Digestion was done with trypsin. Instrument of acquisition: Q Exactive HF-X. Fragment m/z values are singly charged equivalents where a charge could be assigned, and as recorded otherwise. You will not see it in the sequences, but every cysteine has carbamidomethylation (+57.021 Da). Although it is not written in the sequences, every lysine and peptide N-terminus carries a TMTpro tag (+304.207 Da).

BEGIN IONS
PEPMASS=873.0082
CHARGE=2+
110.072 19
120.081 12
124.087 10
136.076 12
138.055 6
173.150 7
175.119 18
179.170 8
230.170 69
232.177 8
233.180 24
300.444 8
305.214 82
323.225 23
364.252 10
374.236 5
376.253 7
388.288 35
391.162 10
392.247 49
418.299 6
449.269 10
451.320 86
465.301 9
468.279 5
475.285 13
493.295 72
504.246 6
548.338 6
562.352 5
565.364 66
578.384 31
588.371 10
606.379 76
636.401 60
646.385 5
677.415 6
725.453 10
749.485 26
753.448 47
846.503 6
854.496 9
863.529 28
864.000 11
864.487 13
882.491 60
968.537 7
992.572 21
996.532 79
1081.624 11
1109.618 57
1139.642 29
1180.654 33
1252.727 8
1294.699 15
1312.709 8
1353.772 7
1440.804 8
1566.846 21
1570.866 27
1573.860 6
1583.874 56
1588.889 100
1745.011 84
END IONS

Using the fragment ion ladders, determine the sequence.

Neutral mass 1744.002 Da (precursor m/z 873.0082, 2+).

The y-ion series, read from the C-terminus, with a start of 19.018 (water plus a proton):
y1 451.320: +432.302 = K(+304.21)
y2 565.364: +114.044 = N
y3 636.401: +71.037 = A
y4 749.485: +113.084 = L/I
y5 863.529: +114.044 = N
y6 992.572: +129.043 = E
y7 1139.642: +147.070 = F
y8 1252.727: +113.085 = L/I
y9 1353.772: +101.045 = T
Final y -> MH+: 391.24 = S with the terminal +304.21

b ladder, starting at 1.007 for a proton, read from the N-terminus:
b1 392.247: +391.240 = S with the terminal +304.21
b2 493.295: +101.048 = T
b3 606.379: +113.084 = L/I
b4 753.448: +147.069 = F
b5 882.491: +129.043 = E
b6 996.532: +114.041 = N
b7 1109.618: +113.086 = L/I
b8 1180.654: +71.036 = A
b9 1294.699: +114.045 = N
Step from the final b ion to the whole peptide (MH+ - H2O): 432.30 = K(+304.21)

The peptide matched here is STIFENLANK; its mass is calculated as 1744.002 Da. The mass differences alone cannot distinguish L from I.

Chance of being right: 99%
Peaks accounted for:
| m/z | ion |
|---|---|
| 120.081 | immonium F |
| 305.214 | whole tag |
| 364.252 | a1 |
| 391.162 | int. FEN |
| 392.247 | b1 |
| 451.320 | y1 |
| 465.301 | a2 |
| 475.285 | b2-H2O |
| 493.295 | b2 |
| 504.246 | int. IFEN |
| 548.338 | y2-NH3 |
| 565.364 | y2 |
| 578.384 | a3 |
| 588.371 | b3-H2O |
| 606.379 | b3 |
| 636.401 | y3 |
| 725.453 | a4 |
| 749.485 | y4 |
| 753.448 | b4 |
| 846.503 | y5-NH3 |
| 854.496 | a5 |
| 863.529 | y5 |
| 864.000 | p-H2O^2 |
| 882.491 | b5 |
| 968.537 | a6 |
| 992.572 | y6 |
| 996.532 | b6 |
| 1081.624 | a7 |
| 1109.618 | b7 |
| 1139.642 | y7 |
| 1180.654 | b8 |
| 1252.727 | y8 |
| 1294.699 | b9 |
| 1353.772 | y9 |
| 1745.011 | p |